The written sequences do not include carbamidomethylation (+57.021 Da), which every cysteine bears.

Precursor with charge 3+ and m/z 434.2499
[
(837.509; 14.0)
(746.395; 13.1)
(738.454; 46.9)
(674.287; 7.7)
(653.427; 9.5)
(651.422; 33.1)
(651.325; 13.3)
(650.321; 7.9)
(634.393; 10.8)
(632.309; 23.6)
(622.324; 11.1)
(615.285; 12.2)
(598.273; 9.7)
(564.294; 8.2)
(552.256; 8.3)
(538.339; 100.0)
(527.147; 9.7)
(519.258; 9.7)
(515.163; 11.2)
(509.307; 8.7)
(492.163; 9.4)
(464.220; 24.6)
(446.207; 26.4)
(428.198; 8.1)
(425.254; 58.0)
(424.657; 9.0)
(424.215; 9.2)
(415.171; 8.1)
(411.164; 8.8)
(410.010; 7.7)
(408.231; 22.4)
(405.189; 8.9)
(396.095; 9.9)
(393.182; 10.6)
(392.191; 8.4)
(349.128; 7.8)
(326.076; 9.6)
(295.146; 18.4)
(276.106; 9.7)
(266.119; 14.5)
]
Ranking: {"AHGPTVSLLLHR": "very high"}
Calculated mass: 1299.7412 Da
Backbone bonds with an ion: 6 of 11
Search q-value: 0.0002
Fragment annotation:
b3 266.119
y2-NH3 295.146
HGPT internal 393.182
y3-NH3 408.231
y3 425.254
b5-H2O 446.207
b5 464.220
y9-H2O^2 509.307
y4 538.339
a7 622.324
b7-H2O 632.309
y5-NH3 634.393
b7 650.321
y5 651.422
y6 738.454
y7 837.509

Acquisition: Recorded for this sample: organism: Macaca fascicularis; material: sperm. The proteins underwent trypsin digestion. Instrument for these spectra: timsTOF Pro.